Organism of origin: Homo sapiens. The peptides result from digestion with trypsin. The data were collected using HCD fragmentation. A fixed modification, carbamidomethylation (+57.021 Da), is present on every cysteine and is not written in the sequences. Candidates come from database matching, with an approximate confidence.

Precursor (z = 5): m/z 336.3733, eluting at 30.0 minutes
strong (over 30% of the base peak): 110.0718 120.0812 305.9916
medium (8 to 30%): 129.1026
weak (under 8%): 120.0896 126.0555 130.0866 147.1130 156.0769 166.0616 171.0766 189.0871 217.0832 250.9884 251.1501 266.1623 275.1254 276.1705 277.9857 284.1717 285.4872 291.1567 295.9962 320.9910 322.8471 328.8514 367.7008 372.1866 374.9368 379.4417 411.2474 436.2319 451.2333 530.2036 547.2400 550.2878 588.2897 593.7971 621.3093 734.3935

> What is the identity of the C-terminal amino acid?
Lysine, written K.

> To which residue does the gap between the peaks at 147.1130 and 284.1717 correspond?
Taking the difference yields 137.0587, in agreement with histidine (H), residue mass 137.0589.

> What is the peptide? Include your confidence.
FKSESDIHLAEHHK
Confidence in the match: firm, 99%

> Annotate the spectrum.
110.07 -> immonium H | 120.08 -> immonium F | 129.10 -> y1-H2O | 130.09 -> y1-NH3 | 147.11 -> y1 | 266.16 -> y2-H2O | 276.17 -> b2 | 284.17 -> y2 | 291.16 -> y7^3 | 328.85 -> y8^3 | 367.70 -> y6^2 | 436.23 -> y7^2 | 451.23 -> internal HLAE | 550.29 -> y9^2 | 593.80 -> y10^2 | 621.31 -> y5 | 734.39 -> y6

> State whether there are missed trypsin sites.
1 left uncut: after K2.

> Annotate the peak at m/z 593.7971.
What appears at m/z 593.7971 is y10^2, namely the last 10 residues (SDIHLAEHHK), charge 2+.